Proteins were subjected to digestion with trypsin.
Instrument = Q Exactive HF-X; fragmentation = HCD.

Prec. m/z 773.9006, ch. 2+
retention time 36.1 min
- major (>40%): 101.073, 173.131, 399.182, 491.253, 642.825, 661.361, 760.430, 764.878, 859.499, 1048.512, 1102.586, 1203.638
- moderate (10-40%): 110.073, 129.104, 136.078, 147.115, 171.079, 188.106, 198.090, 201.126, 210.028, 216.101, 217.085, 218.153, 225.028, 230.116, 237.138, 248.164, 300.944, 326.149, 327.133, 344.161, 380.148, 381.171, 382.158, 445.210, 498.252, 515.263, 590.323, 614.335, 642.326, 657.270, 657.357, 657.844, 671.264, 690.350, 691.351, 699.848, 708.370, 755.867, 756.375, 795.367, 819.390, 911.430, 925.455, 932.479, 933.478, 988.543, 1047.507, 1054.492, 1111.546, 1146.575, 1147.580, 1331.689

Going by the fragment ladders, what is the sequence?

For the precursor at m/z 773.9006 in charge state 2+, the neutral mass is 1545.787 Da.

Starting from water plus a proton (19.018), the y series reads from the C-terminus:
y1 147.115: +128.097 = K
y2 218.153: +71.038 = A
y? 491.253: +273.100 = maybe S + W; order not shown
y? 590.323: +99.070 = V
y? 661.361: +71.038 = A
y? 760.430: +99.069 = V
y? 859.499: +99.069 = V
y? 988.543: +129.044 = E
y? 1102.586: +114.043 = N
y? 1203.638: +101.052 = T
y? 1331.689: +128.051 = Q
From the end of the y ladder to the whole peptide (MH+): 215.10 = maybe N + T, or Q + S; order not shown

We read the b series from the N-terminus, starting from a proton (1.007):
b2 216.101: +215.094 = maybe N + T, or Q + S; order not shown
b3 344.161: +128.060 = Q
b4 445.210: +101.049 = T

From these steps alone: <215.094>QTNEVVAV<273.100>AK.

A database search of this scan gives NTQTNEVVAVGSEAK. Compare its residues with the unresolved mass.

NT weighs 215.091, for the gap of 215.094.
GSE weighs 273.096, for the gap of 273.100.
Total: 1545.763 Da calculated, 1545.787 Da from the precursor.

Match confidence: very strong
Interpreted peaks:
- y1, 147.115
- y2, 218.153
- y5, 491.253
- y6, 590.323
- y7, 661.361
- y8, 760.430
- y9, 859.499
- y10, 988.543
- y11, 1102.586
- y12, 1203.638
- y13, 1331.689
- b2, 216.101
- b3, 344.161
- b4, 445.210
- y1-H2O, 129.104
- y2-NH3, 201.126
- y13-NH3(2+), 657.844
- y14-NH3(2+), 708.370
- b2-H2O, 198.090
- b3-H2O, 326.149
- b3-NH3, 327.133
- a2, 188.106
- SE internal, 217.085
- TQ internal, 230.116
- immonium Q, 101.073
Probable second peptide in the scan: FNHVDLEGGDNVTK (2+), giving y2 248.164, b3 399.182, b4 498.252, y7 690.350, y8 819.390, y9 932.479, y10 1047.507, y11 1146.575